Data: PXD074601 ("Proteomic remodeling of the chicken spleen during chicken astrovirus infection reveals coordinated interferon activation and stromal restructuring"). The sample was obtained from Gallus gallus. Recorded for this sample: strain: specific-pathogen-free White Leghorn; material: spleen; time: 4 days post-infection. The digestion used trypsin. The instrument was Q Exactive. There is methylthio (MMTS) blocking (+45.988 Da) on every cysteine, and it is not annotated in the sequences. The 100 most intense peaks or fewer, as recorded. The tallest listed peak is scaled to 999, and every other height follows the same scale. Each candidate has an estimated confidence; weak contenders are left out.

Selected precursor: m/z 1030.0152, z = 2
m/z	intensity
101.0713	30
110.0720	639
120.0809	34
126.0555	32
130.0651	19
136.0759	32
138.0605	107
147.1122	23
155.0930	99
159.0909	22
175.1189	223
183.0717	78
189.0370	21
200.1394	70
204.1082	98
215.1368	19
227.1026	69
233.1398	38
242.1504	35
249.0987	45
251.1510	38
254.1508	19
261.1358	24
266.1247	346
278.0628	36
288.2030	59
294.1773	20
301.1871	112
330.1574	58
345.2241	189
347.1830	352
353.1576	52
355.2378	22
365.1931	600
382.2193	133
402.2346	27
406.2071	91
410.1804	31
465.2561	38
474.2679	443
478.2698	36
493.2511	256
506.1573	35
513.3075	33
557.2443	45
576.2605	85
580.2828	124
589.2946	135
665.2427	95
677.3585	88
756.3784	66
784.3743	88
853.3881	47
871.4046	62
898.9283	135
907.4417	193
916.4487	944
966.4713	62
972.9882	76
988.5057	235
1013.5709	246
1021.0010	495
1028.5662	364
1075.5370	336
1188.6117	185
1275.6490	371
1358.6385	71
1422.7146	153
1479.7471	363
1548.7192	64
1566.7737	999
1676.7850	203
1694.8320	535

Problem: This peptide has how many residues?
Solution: Peptide length = 19 residues.

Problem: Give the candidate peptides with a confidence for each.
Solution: NLHQSGFSLSGTQIDEGIR
Chance of being right: 99%

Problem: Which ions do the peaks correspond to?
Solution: 1566.77 -> y15, 916.45 -> y17++, 110.07 -> Imm-H, 365.19 -> b3, 1694.83 -> y16, 1021.00 -> precursor-H2O++, 474.27 -> y4, 1275.65 -> y12, 1479.75 -> y14, 347.18 -> b3-H2O, 266.12 -> int HQ, 1075.54 -> y10, 493.25 -> b4, 988.51 -> y9, 175.12 -> y1, 907.44 -> y17-H2O++, 345.22 -> y3, 1188.61 -> y11, 1422.71 -> y13, 589.29 -> y5, 580.28 -> b5, 784.37 -> b7, 972.99 -> y18++, 200.14 -> a2, 756.38 -> a7, 966.47 -> b9-H2O, 871.40 -> b8, 288.20 -> y2, 353.16 -> int HQS, 853.39 -> b8-H2O, 251.15 -> int LH, 465.26 -> a4, 242.15 -> int QI, 120.08 -> Imm-F, 410.18 -> int HQSG, 101.07 -> Imm-Q

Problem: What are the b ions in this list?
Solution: b3, b4, b5, b7 and b8.

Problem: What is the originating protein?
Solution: Dihydropyrimidinase like 3 (DPYSL3, A0A1D5PZ51), residues 616 to 634 (other genes whose proteins hold it: 1).

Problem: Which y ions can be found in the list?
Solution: y1, y2, y3, y4, y5, y9, y10, y11, y12, y13, y14, y15, y16, y17 and y18.

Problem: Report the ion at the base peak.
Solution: At m/z 1566.7737: y15, corresponding to the last 15 residues (SGFSLSGTQIDEGIR), charge 1+.